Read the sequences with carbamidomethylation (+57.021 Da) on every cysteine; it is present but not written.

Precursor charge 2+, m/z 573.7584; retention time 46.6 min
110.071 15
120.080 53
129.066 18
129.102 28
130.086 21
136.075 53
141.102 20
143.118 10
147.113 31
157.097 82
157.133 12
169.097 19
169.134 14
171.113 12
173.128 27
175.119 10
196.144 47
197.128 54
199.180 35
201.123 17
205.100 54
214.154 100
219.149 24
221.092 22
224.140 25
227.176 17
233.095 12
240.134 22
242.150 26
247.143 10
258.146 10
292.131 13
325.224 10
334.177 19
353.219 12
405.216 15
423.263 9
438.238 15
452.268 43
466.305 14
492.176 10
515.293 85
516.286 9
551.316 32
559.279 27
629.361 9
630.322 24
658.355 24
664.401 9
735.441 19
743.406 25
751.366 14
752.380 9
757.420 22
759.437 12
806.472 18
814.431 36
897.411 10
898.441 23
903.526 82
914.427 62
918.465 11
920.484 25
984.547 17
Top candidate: TMNDFDYLK
Confidence in the match: 90%
Also possible: none close
Elemental formula: C51H75N11O17S | Monoisotopic mass: 1145.5063 Da | Precursor error: -3.5 ppm | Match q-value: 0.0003
Peak annotations: 120.080: Imm-F; 129.102: y_1-H2O; 130.086: y_1-NH3; 136.075: Imm-Y; 147.113: y_1; 205.100: a_2; 233.095: b_2; 334.177: y_5-H2O^2; 423.263: y_3; 897.411: y_7-NH3; 914.427: y_7
Probable second peptide in the scan: YGLALDPVSGR [z=2] - 175.119: y_1; 221.092: b_2; 405.216: b_4; 515.293: y_5; 630.322: y_6; 743.406: y_7; 984.547: y_10

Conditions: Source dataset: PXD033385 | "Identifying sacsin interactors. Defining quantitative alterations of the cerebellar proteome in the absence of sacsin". Species in the dataset: Homo sapiens and Mus musculus. Recorded for this sample: strain: C57BL/6; material: cerebellum; genotype: Sacs knockout; extract: whole tissue lysate (8 M urea); method: Orbitrap Exploris 480. The proteins had been digested by trypsin. The experiment used HCD for fragmentation.